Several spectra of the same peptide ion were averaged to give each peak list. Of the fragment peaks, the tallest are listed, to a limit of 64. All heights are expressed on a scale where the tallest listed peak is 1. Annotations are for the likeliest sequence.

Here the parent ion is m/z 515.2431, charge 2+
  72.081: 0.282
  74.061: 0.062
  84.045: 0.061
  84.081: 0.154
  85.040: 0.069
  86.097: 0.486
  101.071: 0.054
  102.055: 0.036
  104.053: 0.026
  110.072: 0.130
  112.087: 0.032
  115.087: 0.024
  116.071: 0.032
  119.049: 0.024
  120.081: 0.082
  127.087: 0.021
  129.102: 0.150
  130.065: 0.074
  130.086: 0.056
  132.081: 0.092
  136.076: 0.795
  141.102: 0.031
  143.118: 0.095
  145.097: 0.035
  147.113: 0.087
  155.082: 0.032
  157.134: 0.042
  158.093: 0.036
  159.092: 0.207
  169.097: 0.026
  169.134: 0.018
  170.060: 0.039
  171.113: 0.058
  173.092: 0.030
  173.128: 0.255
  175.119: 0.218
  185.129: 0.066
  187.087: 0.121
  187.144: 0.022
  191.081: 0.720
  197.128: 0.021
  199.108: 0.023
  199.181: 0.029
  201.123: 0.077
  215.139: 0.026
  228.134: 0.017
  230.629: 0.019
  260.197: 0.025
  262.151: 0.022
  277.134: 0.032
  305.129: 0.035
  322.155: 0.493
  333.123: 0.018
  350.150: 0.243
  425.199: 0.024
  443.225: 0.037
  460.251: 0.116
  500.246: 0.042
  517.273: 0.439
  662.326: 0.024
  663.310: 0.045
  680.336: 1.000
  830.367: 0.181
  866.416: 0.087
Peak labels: 74.061 (imm T) | 112.087 (imm R-NH3) | 127.087 (internal GP-CO) | 136.076 (imm Y) | 155.082 (internal GP) | 158.093 (y1-NH3) | 159.092 (imm W) | 171.113 (internal PT-CO) | 175.119 (y1) | 199.108 (internal PT) | 230.629 (y4^2) | 262.151 (y2) | 322.155 (a2) | 350.150 (b2) | 425.199 (y7-NH3^2) | 443.225 (y4-NH3) | 460.251 (y4) | 500.246 (y5-NH3) | 517.273 (y5) | 662.326 (y6-H2O) | 663.310 (y6-NH3) | 680.336 (y6) | 866.416 (y7)
Suggested sequence: YWYGPTSR, high
Modifications: none; Monoisotopic mass: 1028.4716 Da; Protein match: Bifunctional protein HldE (hldE, P76658); Residues: 24-31

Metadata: Organism of origin: Escherichia coli. The fragmentation method was HCD.